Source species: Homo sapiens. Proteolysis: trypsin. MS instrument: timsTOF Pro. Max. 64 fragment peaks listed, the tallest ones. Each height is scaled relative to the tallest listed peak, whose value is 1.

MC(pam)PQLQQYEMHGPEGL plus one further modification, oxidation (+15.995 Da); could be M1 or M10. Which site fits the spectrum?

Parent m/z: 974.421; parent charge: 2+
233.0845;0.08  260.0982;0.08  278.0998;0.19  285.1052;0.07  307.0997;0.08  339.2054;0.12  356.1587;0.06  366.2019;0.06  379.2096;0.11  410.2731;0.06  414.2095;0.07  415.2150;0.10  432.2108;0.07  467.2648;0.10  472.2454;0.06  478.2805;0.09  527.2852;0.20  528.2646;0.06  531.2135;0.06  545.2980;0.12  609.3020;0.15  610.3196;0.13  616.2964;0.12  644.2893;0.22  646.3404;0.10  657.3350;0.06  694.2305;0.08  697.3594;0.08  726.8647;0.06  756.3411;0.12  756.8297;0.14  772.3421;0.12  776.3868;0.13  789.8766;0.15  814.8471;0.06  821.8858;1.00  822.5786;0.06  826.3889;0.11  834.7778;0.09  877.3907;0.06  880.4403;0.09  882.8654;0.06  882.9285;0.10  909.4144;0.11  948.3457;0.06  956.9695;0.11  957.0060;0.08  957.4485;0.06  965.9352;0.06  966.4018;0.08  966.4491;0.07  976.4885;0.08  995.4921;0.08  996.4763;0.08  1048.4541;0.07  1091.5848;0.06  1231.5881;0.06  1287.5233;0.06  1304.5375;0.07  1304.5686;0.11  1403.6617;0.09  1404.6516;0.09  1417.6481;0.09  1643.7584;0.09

For b(5) at 644.2893, b(6) at 772.3421 and y(14)^2 at 821.8858, M10 gives a match and placement on M1 gives none. It is on M10, making the peptide MC(pam)PQLQQYEM(ox)HGPEGL.

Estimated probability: 0.99
Identified fragments:
- a(2), 278.10
- int. PQL, 339.21
- y(4), 415.22
- int. PQLQ, 467.26
- y(5), 472.25
- b(4), 531.21
- y(6), 609.30
- a(5), 616.30
- b(5), 644.29
- y(7), 756.34
- b(6), 772.34
- y(14)^2, 821.89
- parent-NH3^2, 965.94
- y(9), 1048.45
- y(11)-NH3, 1287.52
- y(11), 1304.57
- y(12), 1417.65